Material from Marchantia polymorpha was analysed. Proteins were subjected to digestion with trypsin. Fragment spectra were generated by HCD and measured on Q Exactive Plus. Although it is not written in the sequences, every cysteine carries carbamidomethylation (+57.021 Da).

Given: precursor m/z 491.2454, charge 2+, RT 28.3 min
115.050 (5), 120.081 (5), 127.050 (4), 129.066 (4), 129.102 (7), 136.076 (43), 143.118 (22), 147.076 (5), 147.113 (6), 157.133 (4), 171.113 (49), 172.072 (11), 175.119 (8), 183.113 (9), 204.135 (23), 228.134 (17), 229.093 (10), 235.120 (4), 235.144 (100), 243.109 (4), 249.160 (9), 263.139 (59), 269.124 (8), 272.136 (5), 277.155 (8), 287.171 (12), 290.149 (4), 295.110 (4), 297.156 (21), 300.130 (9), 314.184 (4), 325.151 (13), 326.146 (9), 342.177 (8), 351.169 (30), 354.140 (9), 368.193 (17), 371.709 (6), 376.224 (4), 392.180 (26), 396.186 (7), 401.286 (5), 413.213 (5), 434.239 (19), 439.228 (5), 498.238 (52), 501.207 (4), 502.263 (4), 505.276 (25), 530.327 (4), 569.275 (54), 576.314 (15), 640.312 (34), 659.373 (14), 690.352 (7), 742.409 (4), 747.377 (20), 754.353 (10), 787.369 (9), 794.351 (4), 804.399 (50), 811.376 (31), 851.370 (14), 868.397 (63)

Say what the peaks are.
115.050 is int(GG), 120.081 is immonium F, 129.102 is y(1)-H2O+, 143.118 is a(2)+, 147.113 is y(1)+, 171.113 is b(2)+, 172.072 is int(GN), 204.135 is y(2)+, 228.134 is b(3)+, 229.093 is int(GGN), 243.109 is int(GNA), 287.171 is y(3)-CH4SO+, 290.149 is int(AAF), 295.110 is int(FM(ox)), 300.130 is int(GGNA), 314.184 is a(4)+, 325.151 is b(4)-NH3+, 342.177 is b(4)+, 351.169 is y(3)+, 396.186 is b(5)-NH3+, 413.213 is b(5)+, 434.239 is y(4)-CH4SO+, 498.238 is y(4)+, 505.276 is y(5)-CH4SO+, 569.275 is y(5)+, 576.314 is y(6)-CH4SO+, 640.312 is y(6)+, 690.352 is y(7)-CH4SO+, 747.377 is y(8)-CH4SO+, 754.353 is y(7)+, 794.351 is y(8)-NH3+, 804.399 is y(9)-CH4SO+, 811.376 is y(8)+, 851.370 is y(9)-NH3+, 868.397 is y(9)+

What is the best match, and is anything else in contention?
#1 LGGNAAFM(ox)GK (prob. 99%)